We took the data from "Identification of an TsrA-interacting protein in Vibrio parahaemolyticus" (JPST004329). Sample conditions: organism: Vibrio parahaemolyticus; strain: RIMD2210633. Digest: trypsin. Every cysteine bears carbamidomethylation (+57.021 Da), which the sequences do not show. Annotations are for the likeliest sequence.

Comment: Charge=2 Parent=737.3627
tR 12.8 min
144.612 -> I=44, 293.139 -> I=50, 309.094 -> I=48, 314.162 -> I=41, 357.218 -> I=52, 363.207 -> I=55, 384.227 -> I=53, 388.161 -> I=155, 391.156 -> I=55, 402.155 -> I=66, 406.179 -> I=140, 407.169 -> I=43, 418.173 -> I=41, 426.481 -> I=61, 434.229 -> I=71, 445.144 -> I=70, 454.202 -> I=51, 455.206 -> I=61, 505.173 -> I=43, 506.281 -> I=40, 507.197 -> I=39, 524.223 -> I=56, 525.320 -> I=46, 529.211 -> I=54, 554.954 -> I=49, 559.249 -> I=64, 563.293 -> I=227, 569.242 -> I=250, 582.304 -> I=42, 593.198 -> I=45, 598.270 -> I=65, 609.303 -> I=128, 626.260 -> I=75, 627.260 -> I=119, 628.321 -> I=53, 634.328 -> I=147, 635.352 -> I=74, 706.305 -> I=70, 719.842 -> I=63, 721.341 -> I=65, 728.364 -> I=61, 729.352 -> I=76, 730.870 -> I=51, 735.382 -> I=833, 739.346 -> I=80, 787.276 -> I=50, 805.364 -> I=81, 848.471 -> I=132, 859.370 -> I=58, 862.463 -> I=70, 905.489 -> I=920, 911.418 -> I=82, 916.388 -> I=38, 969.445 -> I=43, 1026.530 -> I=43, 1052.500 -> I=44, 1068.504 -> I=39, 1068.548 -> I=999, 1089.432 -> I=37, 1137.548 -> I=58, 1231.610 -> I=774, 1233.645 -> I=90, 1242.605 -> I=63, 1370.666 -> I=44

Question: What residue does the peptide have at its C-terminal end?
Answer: That is arginine (R).

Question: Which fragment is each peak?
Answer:
506.281  y4
563.293  y5
634.328  y6
735.382  y7
848.471  y8
905.489  y9
1068.548  y10
1231.610  y11
406.179  b3
569.242  b4
626.260  b5
739.346  b6
911.418  b8
388.161  b3-H2O
721.341  b6-H2O
728.364  precursor-H2O++

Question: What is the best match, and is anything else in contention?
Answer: NQYYGITAGPAYR
Confidence in the match: almost certain, 99%

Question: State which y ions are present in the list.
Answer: y4, y5, y6, y7, y8, y9, y10 and y11.

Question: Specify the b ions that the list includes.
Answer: b3, b4, b5, b6 and b8.

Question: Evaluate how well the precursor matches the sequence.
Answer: Theory gives m/z 737.3597; the error is then +4.1 ppm.

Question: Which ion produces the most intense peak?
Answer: mz=1068.548; ion=y10; description=the last 10 residues (YGITAGPAYR), charge 1+